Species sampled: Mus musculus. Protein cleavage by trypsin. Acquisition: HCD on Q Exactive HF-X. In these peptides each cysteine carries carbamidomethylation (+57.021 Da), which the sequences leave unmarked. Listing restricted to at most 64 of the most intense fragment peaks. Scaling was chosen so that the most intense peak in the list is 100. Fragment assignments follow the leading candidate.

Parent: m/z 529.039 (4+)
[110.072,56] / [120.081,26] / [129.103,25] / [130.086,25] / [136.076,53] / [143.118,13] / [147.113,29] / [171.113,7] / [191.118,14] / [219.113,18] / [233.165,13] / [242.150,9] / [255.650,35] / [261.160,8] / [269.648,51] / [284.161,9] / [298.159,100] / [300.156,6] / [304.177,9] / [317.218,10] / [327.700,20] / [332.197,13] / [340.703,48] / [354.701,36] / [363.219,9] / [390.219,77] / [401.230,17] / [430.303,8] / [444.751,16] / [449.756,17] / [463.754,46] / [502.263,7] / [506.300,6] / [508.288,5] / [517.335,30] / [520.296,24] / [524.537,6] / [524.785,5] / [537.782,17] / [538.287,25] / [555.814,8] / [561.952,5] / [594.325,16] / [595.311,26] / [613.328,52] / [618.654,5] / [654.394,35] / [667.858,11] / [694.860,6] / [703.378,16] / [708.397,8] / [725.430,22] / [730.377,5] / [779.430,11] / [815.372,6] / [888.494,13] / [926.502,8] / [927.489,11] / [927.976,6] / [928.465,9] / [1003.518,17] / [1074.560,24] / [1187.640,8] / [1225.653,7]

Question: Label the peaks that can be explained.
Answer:
147.113  y1
317.218  y3
430.303  y4
517.335  y5
654.394  y6
327.700  y6++
725.430  y7
363.219  y7++
888.494  y8
444.751  y8++
1003.518  y9
502.263  y9++
1074.560  y10
537.782  y10++
1187.640  y11
594.325  y11++
667.858  y12++
703.378  y13++
304.177  b2
401.230  b3
538.287  b4
269.648  b4++
595.311  b5
298.159  b5++
708.397  b6
354.701  b6++
779.430  b7
390.219  b7++
926.502  b8
463.754  b8++
520.296  b9++
555.814  b10++
1225.653  b11
613.328  b11++
694.860  b12++
730.377  b13++
561.952  b15+++
618.654  b17+++
129.103  y1-H2O
130.086  y1-NH3
524.537  precursor-H2O++++
524.785  precursor-NH3++++
143.118  int(GI-CO)
171.113  int(GI)
191.118  int(AF-CO)
219.113  int(AF)
233.165  int(FL-CO)
242.150  int(GIA)
261.160  int(FL)
300.156  int(LAD)
332.197  int(IAF)
110.072  imm(H)
120.081  imm(F)
136.076  imm(Y)

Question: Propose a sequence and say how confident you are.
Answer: RFPHGIAFLADYAHSLGLK
Estimated probability: 0.99

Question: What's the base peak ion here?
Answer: The m/z 298.159 peak is b5++, meaning the first 5 residues (RFPHG), charge 2+.

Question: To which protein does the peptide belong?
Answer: Alpha-N-acetylgalactosaminidase (Naga, Q9QWR8), residues 97 to 115.